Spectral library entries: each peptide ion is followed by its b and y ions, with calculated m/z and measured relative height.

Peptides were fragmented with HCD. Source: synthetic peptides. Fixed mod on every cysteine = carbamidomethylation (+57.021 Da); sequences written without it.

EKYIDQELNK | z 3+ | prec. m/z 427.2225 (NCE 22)
147.113 30 y1
187.624 5 y3^2
258.145 5 b2
261.156 55 y2
373.688 17 y6^2
374.240 100 y3
503.282 98 y4
534.292 8 b4
575.809 9 y9^2
746.368 18 y6
777.378 4 b6

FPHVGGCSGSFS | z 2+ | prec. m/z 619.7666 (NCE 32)
106.050 13 y1
245.128 4 b2
253.118 72 y2
340.150 1 y3
378.168 4 b7^2
382.187 17 b3
397.172 1 y4
421.684 6 b8^2
450.195 6 b9^2
481.256 15 b4
493.711 10 b10^2
538.277 6 b5
595.299 6 b6
755.329 17 b7
842.361 10 b8
899.383 30 b9
986.415 100 b10
994.405 1 y10
1133.483 4 b11

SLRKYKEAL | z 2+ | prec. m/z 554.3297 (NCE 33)
132.102 17 y1
201.123 5 b2
203.139 18 y2
357.224 8 b3
388.742 38 b6^2
453.264 46 b7^2
454.272 3 y7^2
460.277 6 y4
485.319 9 b4
488.782 100 b8^2
648.383 16 b5
776.478 41 b6
905.520 21 b7
907.536 4 y7
976.557 5 b8

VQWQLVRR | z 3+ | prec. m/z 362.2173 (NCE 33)
166.114 1 y2^2
175.119 81 y1
215.648 2 y3^2
228.134 12 b2
272.190 10 y4^2
331.220 4 y2
336.219 26 y5^2
414.214 1 b3
429.259 100 y6^2
493.288 45 y7^2
543.373 12 y4
671.431 9 y5
857.510 1 y6

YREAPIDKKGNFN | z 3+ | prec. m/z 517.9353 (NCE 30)
133.061 61 y1
225.111 1 b3^2
260.629 15 b4^2
280.129 11 y2
309.156 83 b5^2
320.172 3 b2
354.195 18 y6^2
365.698 3 b6^2
411.709 7 y7^2
423.211 4 b7^2
449.214 9 b3
468.251 5 y8^2
516.777 7 y9^2
520.251 100 b4
551.306 8 b9^2
552.296 3 y10^2
579.289 10 y5
579.817 5 b10^2
617.304 6 b5
636.838 18 b11^2
694.868 4 y12^2
707.383 10 y6
710.373 49 b12^2
730.388 14 b6
822.410 27 y7
845.415 29 b7
935.495 3 y8
973.510 4 b8

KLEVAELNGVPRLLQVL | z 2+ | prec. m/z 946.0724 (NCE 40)
132.102 8 y1
242.186 30 b2
371.229 52 b3
470.297 26 b4
541.334 19 b5
670.377 15 b6
741.498 6 y6
838.551 100 y7
937.619 10 y8
994.641 64 y9
1108.684 91 y10
1221.768 77 y11
1350.810 39 y12
1421.848 63 y13
1520.916 15 y14

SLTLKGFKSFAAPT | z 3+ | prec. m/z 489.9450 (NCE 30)
120.066 4 y1
201.123 34 b2
217.118 100 y2
288.155 2 y3
302.171 17 b3
415.255 3 b4
481.787 2 b9^2
543.350 2 b5
555.321 1 b10^2
590.840 3 b11^2
600.372 3 b6
626.358 5 b12^2
634.356 2 y12^2
747.440 9 b7
875.535 3 b8
925.478 1 y9
962.567 2 b9

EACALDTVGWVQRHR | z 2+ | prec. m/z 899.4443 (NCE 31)
175.119 39 y1
312.178 12 y2
361.118 6 b3
432.155 8 b4
469.757 3 y7^2
519.291 3 y8^2
569.815 100 y9^2
627.329 6 y10^2
695.406 3 y5
719.389 6 y12^2
799.404 5 y13^2
834.923 16 y14^2
938.507 4 y7
1138.623 3 y9
1486.711 3 b13
1623.770 8 b14

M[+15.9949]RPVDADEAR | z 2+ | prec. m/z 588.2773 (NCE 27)
175.119 41 y1
246.156 100 y2
304.144 21 b2
375.199 65 y3
561.263 74 y5
615.292 57 b5
801.356 51 b7
872.411 72 y8
930.399 86 b8
1001.436 20 b9

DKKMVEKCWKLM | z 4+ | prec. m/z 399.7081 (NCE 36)
150.058 100 y1
186.616 2 b3^2
244.129 17 b2
252.136 5 b4^2
263.142 20 y2
287.162 1 b7^3
301.670 4 b5^2
340.505 2 b8^3
366.191 4 b6^2
369.177 3 y5^2
372.224 11 b3
391.237 18 y3
430.239 6 b7^2
433.225 13 y6^2
445.230 15 b10^3
451.568 4 y10^3
482.925 10 b11^3
494.266 4 y11^3
497.746 12 y7^2
503.265 11 b4
510.254 4 b8^2
547.280 13 y8^2
577.317 5 y4
602.333 10 b5
612.801 4 y9^2
667.341 6 b10^2
731.376 3 b6
737.347 6 y5
865.442 3 y6
994.485 1 y7

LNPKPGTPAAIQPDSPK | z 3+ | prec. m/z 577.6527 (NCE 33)
147.113 13 y1
228.134 50 b2
244.166 21 y2
272.142 5 y5^2
325.187 3 b3
331.198 20 y3
438.751 7 b9^2
446.225 4 y4
474.269 7 b10^2
512.277 18 y10^2
543.277 100 y5
639.838 12 y13^2
671.336 28 y6
708.404 6 b7
752.412 22 y15^2
784.420 20 y7
855.457 22 y8
876.494 6 b9
926.494 13 y9
947.531 20 b10
1023.547 12 y10
1278.669 19 y13

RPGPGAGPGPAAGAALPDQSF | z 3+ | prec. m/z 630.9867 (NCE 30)
166.086 100 y1
253.118 38 y2
254.161 4 b2
345.688 3 b8^2
374.198 9 b9^2
422.725 20 b10^2
458.243 47 b11^2
493.762 38 b12^2
522.273 48 b13^2
536.294 5 b6
557.791 64 b14^2
593.310 87 b15^2
593.315 87 b7
649.852 41 b16^2
706.341 4 y6
747.390 33 b9
905.436 4 y9
915.480 11 b11
1114.575 5 b14
1185.612 11 b15
1298.696 20 b16

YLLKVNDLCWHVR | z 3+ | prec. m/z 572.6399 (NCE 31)
175.119 22 y1
206.127 7 y3^2
274.187 21 y2
277.155 55 b2
299.166 10 y4^2
379.182 19 y5^2
390.239 6 b3
411.246 47 y3
423.740 10 b7^2
435.724 24 y6^2
480.282 2 b8^2
493.237 5 y7^2
550.259 18 y8^2
560.297 1 b9^2
597.326 72 y4
599.793 39 y9^2
617.402 6 b5
653.337 1 b10^2
663.840 68 y10^2
720.382 100 y11^2
721.866 2 b11^2
757.356 67 y5
776.924 19 y12^2
846.472 38 b7
870.440 14 y6
959.556 10 b8
985.467 9 y7
1099.510 19 y8
1119.587 5 b9
1198.579 18 y9
1305.666 1 b10
1326.674 1 y10